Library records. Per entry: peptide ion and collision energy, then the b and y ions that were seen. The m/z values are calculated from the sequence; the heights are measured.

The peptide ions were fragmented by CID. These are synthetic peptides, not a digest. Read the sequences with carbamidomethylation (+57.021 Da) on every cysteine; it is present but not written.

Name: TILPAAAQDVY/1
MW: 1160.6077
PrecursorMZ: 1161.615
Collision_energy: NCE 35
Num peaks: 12
496.313 10 b5
524.235 30 y4
567.350 50 b6
595.272 20 y5
638.387 70 b7
666.309 50 y6
737.346 10 y7
766.446 200 b8
834.399 889 y8
881.473 230 b9
947.483 490 y9
980.541 999 b10

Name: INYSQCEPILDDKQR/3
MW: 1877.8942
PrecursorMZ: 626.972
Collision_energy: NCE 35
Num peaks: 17
228.134 90 b2
387.709 20 y6(2+)
391.198 50 b3
431.272 10 y3
478.230 20 b4
492.777 70 y8(2+)
546.299 20 y4
557.299 30 y9(2+)
606.288 20 b5
637.314 110 y10(2+)
661.326 20 y5
701.343 140 y11(2+)
744.859 450 y12(2+)
774.410 20 y6
826.391 999 y13(2+)
883.412 220 y14(2+)
984.547 20 y8

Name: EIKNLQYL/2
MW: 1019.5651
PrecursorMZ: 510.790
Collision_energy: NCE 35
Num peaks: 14
243.134 40 b2
295.165 999 y2
371.229 20 b3
389.727 50 y6(2+)
423.224 150 y3
445.243 250 b7(2+)
446.269 100 y7(2+)
485.272 10 b4
536.308 30 y4
598.356 40 b5
650.351 80 y5
726.414 260 b6
778.446 190 y6
889.478 70 b7

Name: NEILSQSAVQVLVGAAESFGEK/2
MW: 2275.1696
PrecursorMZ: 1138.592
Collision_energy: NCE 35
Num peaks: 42
333.177 20 y3
357.177 30 b3
470.261 20 b4
480.245 40 y4
554.288 10 y11(2+)
557.293 10 b5
567.277 100 y5
667.851 20 y13(2+)
685.352 30 b6
696.320 80 y6
767.357 240 y7
772.384 30 b7
796.420 20 y16(2+)
838.394 160 y8
843.421 50 b8
860.449 10 y17(2+)
895.416 999 y9
903.965 20 y18(2+)
942.489 140 b9
960.507 40 y19(2+)
994.484 370 y10
1017.049 30 y20(2+)
1070.548 100 b10
1081.571 30 y21(2+)
1107.568 549 y11
1169.616 220 b11
1206.636 250 y12
1282.700 240 b12
1334.695 440 y13
1381.769 440 b13
1433.763 190 y14
1438.790 100 b14
1504.801 110 y15
1509.827 130 b15
1580.864 70 b16
1591.833 140 y16
1709.907 60 b17
1719.891 40 y17
1796.939 20 b18
1806.923 90 y18
1920.007 30 y19
1944.007 20 b19

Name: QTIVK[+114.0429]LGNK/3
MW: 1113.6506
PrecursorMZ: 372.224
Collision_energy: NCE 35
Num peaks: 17
147.113 30 y1
216.134 20 y4(2+)
230.114 30 b2
261.156 50 y2
318.177 999 y3
337.203 919 y5(2+)
342.706 160 b5(2+)
343.198 40 b3
386.737 120 y6(2+)
399.248 90 b6(2+)
427.758 20 b7(2+)
431.261 549 y4
442.266 130 b4
443.279 130 y7(2+)
484.780 30 b8(2+)
493.803 40 y8(2+)
673.399 60 y5

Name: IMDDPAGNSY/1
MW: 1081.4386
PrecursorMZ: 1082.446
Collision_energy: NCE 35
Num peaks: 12
440.178 10 y4
475.186 30 b4
511.215 10 y5
572.238 40 b5
608.267 999 y6
643.276 300 b6
700.297 260 b7
723.294 200 y7
814.340 649 b8
838.321 110 y8
901.372 859 b9
969.362 30 y9

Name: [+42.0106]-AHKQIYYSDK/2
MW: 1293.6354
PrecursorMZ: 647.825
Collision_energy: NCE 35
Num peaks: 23
251.114 210 b2
262.140 50 y2
349.172 160 y3
379.209 240 b3
392.211 30 b6(2+)
394.695 70 y6(2+)
458.724 30 y7(2+)
473.743 30 b7(2+)
507.267 270 b4
512.235 290 y4
517.259 70 b8(2+)
522.772 70 y8(2+)
574.772 320 b9(2+)
591.301 999 y9(2+)
620.352 509 b5
675.298 400 y5
783.415 370 b6
788.383 310 y6
916.441 769 y7
946.478 190 b7
1033.510 110 b8
1044.536 360 y8
1148.537 190 b9